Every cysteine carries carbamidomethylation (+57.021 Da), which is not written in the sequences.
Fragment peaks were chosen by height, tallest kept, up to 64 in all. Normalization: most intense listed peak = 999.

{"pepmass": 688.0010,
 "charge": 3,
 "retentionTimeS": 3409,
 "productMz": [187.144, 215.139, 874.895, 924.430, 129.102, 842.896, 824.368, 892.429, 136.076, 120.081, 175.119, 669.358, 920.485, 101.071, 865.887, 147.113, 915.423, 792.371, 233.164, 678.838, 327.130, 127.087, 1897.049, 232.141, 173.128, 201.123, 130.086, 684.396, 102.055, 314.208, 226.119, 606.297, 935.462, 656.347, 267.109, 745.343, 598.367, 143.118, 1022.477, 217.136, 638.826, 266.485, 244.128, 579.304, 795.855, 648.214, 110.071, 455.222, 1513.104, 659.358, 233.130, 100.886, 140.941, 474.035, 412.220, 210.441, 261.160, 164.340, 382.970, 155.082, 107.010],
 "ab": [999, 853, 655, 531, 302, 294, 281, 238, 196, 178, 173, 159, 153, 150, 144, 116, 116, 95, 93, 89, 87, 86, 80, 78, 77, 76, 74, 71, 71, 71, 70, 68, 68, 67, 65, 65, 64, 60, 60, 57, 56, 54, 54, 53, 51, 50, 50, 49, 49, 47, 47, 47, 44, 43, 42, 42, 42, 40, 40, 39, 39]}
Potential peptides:
- TLVTGTSQDHSSELM[Oxidation]NLGR [firm]
Modified residues: oxidation on M15
Molecular formula: C83H140N26O33S
Precursor error: +0.7 ppm
Explained intensity: 64%
Backbone bonds with an ion: 10 of 18
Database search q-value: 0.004
Species: Marchantia polymorpha
Observed mass: 2060.981 Da
Termini: one end was not made by the enzyme
Stretches of unproven order: T1-L2, S7-H10, S12-L14, M15-L17
Peak labels: 175.119 [y1 +R], 232.141 [y2 +G], 606.297 [y5 +M[Oxidation]NL], 935.462 [y8 +SEL], 1022.477 [y9 +S], 745.343 [y13 2+], 795.855 [y14 2+ +T], 824.368 [y15 2+ +G], 874.895 [y16 2+ +T], 924.430 [y17 2+ +V], 215.139 [b2 +TL], 314.208 [b3 +V], 792.371 [y15-CH4SO 2+], 842.896 [y16-CH4SO 2+], 865.887 [y16-H2O 2+], 892.429 [y17-CH4SO 2+], 915.423 [y17-H2O 2+], 187.144 [a2], 173.128 [internal VT-CO], 201.123 [internal VT], 101.071 [Imm-Q], 102.055 [Imm-E], 110.071 [Imm-H]

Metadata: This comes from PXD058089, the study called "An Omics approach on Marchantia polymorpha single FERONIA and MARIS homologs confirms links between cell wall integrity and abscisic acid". The specimen is from Marchantia polymorpha. Sample conditions: run type: fraction series; material: thallus with rhizoids; pooled conditions: Tak-1, Tak-2, Mpfer-1, Mpmri-1; extract: strong cation exchange fractionation; fraction: SCX fraction 7. Digest: trypsin. Recorded with HCD fragmentation (instrument: Q Exactive Plus).